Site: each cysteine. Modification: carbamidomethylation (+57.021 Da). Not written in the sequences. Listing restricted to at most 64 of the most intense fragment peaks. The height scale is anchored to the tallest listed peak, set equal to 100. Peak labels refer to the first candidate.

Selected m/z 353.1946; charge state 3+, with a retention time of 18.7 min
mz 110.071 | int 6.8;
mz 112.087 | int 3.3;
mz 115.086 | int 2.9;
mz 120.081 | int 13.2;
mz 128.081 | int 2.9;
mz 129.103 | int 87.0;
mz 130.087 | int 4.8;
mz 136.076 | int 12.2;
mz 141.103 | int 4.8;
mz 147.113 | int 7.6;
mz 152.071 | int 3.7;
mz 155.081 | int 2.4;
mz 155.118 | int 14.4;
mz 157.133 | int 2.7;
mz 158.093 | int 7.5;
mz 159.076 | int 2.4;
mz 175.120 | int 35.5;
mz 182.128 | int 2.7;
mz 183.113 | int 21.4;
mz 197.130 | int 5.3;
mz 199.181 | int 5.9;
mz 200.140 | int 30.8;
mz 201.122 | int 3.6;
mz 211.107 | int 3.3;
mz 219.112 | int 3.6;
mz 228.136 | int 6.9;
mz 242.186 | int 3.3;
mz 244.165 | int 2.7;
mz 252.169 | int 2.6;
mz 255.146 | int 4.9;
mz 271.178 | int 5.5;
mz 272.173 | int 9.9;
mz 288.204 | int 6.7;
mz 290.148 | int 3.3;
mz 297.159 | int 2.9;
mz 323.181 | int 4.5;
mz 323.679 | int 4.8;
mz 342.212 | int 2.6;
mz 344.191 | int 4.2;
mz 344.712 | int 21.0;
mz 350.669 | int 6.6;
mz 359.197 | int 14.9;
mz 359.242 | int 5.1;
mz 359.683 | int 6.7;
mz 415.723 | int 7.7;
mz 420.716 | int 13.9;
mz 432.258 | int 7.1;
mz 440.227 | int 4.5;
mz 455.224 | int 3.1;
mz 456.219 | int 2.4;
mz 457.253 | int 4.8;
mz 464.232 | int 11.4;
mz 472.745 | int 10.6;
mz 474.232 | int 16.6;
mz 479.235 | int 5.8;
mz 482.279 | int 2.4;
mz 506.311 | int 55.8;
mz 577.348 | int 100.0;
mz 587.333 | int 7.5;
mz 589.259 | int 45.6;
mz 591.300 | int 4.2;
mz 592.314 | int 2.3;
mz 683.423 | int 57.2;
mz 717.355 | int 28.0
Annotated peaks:
175.120 → y_1 +R
272.173 → y_2 +P
474.232 → y_4 +DS
589.259 → y_5 +D
717.355 → y_6 +K
415.723 → y_7++ +L
472.745 → y_8++ +N
228.136 → b_2 +IN
158.093 → y_1-NH3
255.146 → y_2-NH3
456.219 → y_4-H2O
350.669 → y_6-NH3++
464.232 → y_8-NH3++
211.107 → b_2-NH3
200.140 → a_2
112.087 → R-NH3 immonium
Leading candidate: INLKDDSPR
Est. probability: 99%
Competing matches: nothing close
Mods: none
Chemical formula: C44H76N14O16
Error: +5.3 ppm
Bonds covered: 7 of 8
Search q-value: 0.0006
Species: Homo sapiens
Residues whose order the peaks leave open: D6-S7

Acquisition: The sample was taken from Homo sapiens. Enzyme: trypsin. Setup: Q Exactive, HCD.